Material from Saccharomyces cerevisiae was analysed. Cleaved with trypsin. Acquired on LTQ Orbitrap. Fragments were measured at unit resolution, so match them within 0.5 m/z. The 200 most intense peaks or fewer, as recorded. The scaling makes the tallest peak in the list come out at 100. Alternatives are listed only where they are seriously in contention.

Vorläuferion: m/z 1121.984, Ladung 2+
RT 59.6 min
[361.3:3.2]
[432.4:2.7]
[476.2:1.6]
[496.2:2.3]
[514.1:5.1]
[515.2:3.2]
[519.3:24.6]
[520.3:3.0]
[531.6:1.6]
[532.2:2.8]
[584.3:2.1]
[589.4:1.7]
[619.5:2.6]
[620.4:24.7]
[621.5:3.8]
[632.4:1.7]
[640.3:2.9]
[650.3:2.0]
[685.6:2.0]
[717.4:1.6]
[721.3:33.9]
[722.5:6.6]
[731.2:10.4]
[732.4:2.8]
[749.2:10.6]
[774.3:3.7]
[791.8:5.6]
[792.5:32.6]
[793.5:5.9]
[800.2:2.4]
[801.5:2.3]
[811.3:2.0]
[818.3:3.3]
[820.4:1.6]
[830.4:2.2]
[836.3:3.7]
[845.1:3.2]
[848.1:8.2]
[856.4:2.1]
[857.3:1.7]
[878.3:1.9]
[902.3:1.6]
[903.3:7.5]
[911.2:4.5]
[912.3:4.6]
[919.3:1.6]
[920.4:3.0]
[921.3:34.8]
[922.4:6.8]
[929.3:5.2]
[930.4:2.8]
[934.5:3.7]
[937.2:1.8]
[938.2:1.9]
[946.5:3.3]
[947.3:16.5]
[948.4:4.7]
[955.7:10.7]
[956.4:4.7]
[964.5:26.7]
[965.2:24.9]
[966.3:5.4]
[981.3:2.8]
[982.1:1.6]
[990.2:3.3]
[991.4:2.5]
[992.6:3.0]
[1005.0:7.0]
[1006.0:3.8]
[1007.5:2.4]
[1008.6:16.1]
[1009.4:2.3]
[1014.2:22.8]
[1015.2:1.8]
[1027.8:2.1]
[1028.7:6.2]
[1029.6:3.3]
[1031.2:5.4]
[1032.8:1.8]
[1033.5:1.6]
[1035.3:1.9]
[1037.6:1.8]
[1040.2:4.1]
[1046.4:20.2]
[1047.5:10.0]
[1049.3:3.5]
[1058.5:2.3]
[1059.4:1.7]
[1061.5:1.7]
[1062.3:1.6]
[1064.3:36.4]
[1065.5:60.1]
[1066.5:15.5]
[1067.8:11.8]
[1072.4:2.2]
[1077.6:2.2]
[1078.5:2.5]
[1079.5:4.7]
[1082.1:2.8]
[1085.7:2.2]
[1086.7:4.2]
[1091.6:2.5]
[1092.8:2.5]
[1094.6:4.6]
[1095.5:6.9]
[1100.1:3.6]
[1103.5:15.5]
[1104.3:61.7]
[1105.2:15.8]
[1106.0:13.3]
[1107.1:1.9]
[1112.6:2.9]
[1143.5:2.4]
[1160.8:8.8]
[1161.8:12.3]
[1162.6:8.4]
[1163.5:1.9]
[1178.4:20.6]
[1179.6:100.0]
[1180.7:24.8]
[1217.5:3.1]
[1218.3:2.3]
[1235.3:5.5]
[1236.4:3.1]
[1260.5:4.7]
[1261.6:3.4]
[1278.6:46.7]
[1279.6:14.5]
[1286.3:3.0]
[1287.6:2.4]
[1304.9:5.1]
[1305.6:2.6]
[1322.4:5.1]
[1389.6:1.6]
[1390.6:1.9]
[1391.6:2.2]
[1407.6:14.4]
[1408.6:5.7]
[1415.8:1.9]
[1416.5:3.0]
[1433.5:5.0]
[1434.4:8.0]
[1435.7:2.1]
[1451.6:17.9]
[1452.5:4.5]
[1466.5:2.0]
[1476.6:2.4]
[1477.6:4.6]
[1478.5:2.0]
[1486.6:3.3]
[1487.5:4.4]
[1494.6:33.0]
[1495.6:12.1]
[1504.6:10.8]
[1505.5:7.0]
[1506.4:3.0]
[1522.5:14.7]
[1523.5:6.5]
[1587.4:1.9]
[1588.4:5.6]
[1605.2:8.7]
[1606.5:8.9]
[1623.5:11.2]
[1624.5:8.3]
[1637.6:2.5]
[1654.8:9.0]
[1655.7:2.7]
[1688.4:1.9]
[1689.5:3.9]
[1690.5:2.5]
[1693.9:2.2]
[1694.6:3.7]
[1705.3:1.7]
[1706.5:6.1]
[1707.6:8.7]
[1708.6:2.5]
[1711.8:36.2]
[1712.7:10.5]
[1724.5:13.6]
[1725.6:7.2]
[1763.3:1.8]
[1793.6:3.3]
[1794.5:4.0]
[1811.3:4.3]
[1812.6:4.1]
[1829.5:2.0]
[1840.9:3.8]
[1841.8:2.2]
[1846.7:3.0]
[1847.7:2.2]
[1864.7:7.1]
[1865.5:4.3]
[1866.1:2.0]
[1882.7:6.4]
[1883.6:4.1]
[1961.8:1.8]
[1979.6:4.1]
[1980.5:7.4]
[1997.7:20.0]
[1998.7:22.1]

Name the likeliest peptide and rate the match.
TDVSEGC(+57.02)SEVNGSEATTSADVK (99%)

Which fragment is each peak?
361.3 is y3; 432.4 is y4; 519.3 is y5; 620.4 is y6; 721.3 is y7; 792.5 is y8; 921.3 is y9; 1008.6 is y10; 1065.5 is y11; 1179.6 is y12; 1278.6 is y13; 1407.6 is y14; 1494.6 is y15; 1654.8 is y16; 1711.8 is y17; 1840.9 is y18; 964.5 is y19++; 1014.2 is y20++; 532.2 is b5; 749.2 is b7; 836.3 is b8; 965.2 is b9; 1064.3 is b10; 1178.4 is b11; 1235.3 is b12; 1322.4 is b13; 1451.6 is b14; 1522.5 is b15; 1623.5 is b16; 1724.5 is b17; 1882.7 is b19; 1997.7 is b20; 1260.5 is y13-H2O; 1476.6 is y15-H2O; 1477.6 is y15-NH3; 514.1 is b5-H2O; 731.2 is b7-H2O; 818.3 is b8-H2O; 947.3 is b9-H2O; 1046.4 is b10-H2O; 1217.5 is b12-H2O; 1433.5 is b14-H2O; 1434.4 is b14-NH3; 1504.6 is b15-H2O; 1707.6 is b17-NH3; 1864.7 is b19-H2O; 520.3 is y5 isotope; 621.5 is y6 isotope; 722.5 is y7 isotope; 793.5 is y8 isotope; 922.4 is y9 isotope; 948.4 is b9-H2O isotope; 966.3 is b9 isotope; 1009.4 is y10 isotope; 1047.5 is b10-H2O isotope; 1066.5 is y11 isotope; 1180.7 is y12 isotope; 1236.4 is b12 isotope; 1279.6 is y13 isotope; 1408.6 is y14 isotope; 1452.5 is b14 isotope; 1478.5 is y15-NH3 isotope; 1495.6 is y15 isotope; 1523.5 is b15 isotope; 1624.5 is b16 isotope; 1655.7 is y16 isotope; 1708.6 is b17-NH3 isotope; 1712.7 is y17 isotope; 1725.6 is b17 isotope; 1841.8 is y18 isotope; 1883.6 is b19 isotope; 1998.7 is b20 isotope

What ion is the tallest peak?
The ion observed at m/z 1179.6 is y12. It represents the last 12 residues (NGSEATTSADVK), charge 1+.

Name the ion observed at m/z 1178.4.
m/z 1178.4, ion b11, the first 11 residues (TDVSEGCSEVN), charge 1+.